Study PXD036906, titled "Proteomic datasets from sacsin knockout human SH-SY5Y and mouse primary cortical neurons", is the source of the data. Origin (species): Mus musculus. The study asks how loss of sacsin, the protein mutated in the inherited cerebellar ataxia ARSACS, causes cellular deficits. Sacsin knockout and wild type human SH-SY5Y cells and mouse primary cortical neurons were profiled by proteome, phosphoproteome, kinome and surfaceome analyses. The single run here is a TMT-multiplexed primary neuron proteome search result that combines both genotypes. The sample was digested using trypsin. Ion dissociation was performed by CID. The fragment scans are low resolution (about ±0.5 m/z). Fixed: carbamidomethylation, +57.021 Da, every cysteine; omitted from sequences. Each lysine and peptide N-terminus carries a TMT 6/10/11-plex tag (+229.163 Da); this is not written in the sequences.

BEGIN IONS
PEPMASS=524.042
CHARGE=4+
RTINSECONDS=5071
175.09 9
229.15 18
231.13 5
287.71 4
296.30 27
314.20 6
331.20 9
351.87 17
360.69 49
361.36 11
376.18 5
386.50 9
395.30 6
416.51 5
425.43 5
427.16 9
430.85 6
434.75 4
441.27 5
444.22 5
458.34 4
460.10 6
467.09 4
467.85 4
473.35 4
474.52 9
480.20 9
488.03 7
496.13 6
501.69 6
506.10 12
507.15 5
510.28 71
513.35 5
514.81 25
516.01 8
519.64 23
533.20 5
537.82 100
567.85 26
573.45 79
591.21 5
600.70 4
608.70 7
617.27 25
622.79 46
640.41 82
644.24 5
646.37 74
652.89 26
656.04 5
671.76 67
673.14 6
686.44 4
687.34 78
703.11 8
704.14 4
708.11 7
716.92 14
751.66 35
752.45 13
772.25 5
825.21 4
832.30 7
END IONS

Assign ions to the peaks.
{"175.09": "y1", "331.20": "y2", "444.22": "y3", "296.30": "y4²⁺", "360.69": "y5²⁺", "510.28": "y8²⁺", "567.85": "y9²⁺", "617.27": "y10²⁺", "652.89": "y11²⁺", "716.92": "y12²⁺", "533.20": "b2", "480.20": "b6²⁺", "537.82": "b7²⁺", "622.79": "b9²⁺", "687.34": "b10²⁺", "751.66": "b11²⁺", "640.41": "b14³⁺", "314.20": "y2-NH3", "386.50": "b1 or b4-H2O²⁺", "573.45": "b8²⁺ or y4-H2O", "519.64": "precursor-H2O⁴⁺"}

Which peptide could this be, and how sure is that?
RFQQAVDAVEEFLRR
Confidence: secure, 99%
Alternative assignments: none found